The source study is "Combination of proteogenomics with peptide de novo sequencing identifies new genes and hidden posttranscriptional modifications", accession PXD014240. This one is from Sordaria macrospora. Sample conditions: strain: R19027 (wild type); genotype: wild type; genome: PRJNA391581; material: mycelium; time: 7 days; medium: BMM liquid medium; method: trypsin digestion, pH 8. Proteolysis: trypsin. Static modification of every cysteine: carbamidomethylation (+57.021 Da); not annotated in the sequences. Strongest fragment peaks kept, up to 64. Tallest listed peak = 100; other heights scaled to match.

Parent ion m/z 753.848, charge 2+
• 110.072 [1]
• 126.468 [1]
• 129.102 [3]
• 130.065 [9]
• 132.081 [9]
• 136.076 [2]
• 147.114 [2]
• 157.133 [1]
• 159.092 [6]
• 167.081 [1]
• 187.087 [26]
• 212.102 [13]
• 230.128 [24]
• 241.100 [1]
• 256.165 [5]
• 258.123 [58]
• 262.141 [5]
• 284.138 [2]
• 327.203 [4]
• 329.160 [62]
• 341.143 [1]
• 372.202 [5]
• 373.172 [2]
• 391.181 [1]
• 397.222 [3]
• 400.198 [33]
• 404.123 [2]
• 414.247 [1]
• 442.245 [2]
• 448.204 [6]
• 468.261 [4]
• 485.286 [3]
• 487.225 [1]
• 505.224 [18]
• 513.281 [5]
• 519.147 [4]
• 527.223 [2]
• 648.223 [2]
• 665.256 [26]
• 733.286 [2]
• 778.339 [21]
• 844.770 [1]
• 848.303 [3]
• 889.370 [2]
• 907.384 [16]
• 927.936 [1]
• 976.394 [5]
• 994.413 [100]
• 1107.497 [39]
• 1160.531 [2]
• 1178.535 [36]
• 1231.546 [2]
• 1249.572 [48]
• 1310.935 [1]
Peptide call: AWAAISELCGGEDK [firm, 99%]
Modified residues: only the fixed ones
Chemical formula: C64H99N17O23S
Share of listed intensity explained: 85%
Bond coverage: 12 of 13
Protein match: Uncharacterized protein (SMACR_05325, A0A8S8ZWJ2)
Residues: 85-98
Species: Sordaria macrospora
Residues whose order the peaks leave open: A1-W2
Marked peaks:
147.114 y1+
262.141 y2+
391.181 y3+
448.204 y4+
505.224 y5+
665.256 y6+
778.339 y7+
907.384 y8+
994.413 y9+
1107.497 y10+
1178.535 y11+
1249.572 y12+
258.123 b2+
329.160 b3+
400.198 b4+
513.281 b5+
129.102 y1-H2O+
373.172 y3-H2O+
648.223 y6-NH3+
889.370 y8-H2O+
976.394 y9-H2O+
1160.531 y11-H2O+
230.128 a2+
372.202 a4+
485.286 a5+
256.165 AAI internal
404.123 CGGE internal
442.245 WAAI internal
159.092 imm W